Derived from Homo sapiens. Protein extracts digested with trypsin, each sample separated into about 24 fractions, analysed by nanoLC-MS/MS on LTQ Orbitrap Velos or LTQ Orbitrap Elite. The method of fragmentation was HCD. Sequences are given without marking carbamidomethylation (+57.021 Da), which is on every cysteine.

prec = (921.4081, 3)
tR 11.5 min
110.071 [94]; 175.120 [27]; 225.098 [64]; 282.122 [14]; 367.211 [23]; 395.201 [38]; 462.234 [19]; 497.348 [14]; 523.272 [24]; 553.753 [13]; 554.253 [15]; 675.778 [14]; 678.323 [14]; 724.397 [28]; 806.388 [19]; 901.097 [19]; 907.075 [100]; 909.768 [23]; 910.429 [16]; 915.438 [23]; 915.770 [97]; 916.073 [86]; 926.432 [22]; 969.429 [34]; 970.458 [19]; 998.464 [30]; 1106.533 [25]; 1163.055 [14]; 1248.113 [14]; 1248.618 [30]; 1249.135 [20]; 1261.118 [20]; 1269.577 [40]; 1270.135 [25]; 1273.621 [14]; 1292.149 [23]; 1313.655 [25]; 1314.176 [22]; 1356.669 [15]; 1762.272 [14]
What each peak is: 175.120: y1, 462.234: y4, 969.429: y8, 553.753: y9++, 1269.577: y23++, 225.098: b2, 282.122: b3, 395.201: b4, 806.388: b8-H2O, 367.211: a4, 110.071: Imm-H, 554.253: y9++ isotope
Peptide: HSGIQ(deam)SRGSPHSSSSYHYQSEGTER
Certainty: low
Alternatives: HSGIQSRGSPHSSSSYHYQSEGTER via the M+1 peak (low)
Either deamidation, or the instrument picked a heavier isotope.
Neutral mass: 2761.202 Da